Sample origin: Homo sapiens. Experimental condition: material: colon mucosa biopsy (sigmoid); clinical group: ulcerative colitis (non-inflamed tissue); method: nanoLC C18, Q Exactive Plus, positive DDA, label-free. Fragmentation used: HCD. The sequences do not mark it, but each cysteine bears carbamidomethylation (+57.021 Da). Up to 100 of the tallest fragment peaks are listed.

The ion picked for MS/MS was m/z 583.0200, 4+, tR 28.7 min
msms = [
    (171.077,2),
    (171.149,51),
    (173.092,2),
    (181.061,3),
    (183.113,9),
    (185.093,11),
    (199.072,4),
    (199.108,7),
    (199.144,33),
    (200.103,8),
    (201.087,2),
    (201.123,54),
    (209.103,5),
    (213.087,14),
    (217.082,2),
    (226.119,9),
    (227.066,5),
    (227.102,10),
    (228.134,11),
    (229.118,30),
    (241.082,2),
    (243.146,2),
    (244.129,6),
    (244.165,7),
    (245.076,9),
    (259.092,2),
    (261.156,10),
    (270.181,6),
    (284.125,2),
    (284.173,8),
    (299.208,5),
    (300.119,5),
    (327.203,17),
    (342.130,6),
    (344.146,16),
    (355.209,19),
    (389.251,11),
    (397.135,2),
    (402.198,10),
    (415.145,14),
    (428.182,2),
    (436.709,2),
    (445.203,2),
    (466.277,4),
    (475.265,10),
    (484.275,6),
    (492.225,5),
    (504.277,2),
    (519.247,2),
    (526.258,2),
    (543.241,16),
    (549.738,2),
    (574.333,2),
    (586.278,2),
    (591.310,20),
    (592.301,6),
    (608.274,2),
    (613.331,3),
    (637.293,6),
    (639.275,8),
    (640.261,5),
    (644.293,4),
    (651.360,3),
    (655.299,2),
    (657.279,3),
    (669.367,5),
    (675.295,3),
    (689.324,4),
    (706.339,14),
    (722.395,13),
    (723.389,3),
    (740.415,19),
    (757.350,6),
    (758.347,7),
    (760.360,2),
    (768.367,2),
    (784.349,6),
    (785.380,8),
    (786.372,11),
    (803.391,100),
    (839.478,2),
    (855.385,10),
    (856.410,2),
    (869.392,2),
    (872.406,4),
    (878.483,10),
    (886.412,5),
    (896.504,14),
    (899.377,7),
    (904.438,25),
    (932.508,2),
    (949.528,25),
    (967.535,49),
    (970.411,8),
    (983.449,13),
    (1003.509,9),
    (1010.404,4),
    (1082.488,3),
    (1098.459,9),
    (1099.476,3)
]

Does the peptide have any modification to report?
No, nothing to report.

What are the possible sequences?
VEDPEGNKEEAQVTPDSDKNK (confidence 90%)

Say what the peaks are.
201.123 a2
229.118 b2
243.146 y2-H2O
244.129 y2-NH3
261.156 y2
284.125 int. PEG
300.119 int. PDS
342.130 int. EDP
344.146 b3
389.251 y3
402.198 y7 2+
415.145 int. PDSD
445.203 int. SDKN
504.277 y4
543.241 int. PDSDK
591.310 y5
706.339 y6
785.380 y7-H2O
803.391 y7
904.438 y8
1003.509 y9

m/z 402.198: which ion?
m/z 402.198 is y7 2+: the last 7 residues (PDSDKNK), charge 2+.

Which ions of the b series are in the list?
b2 and b3.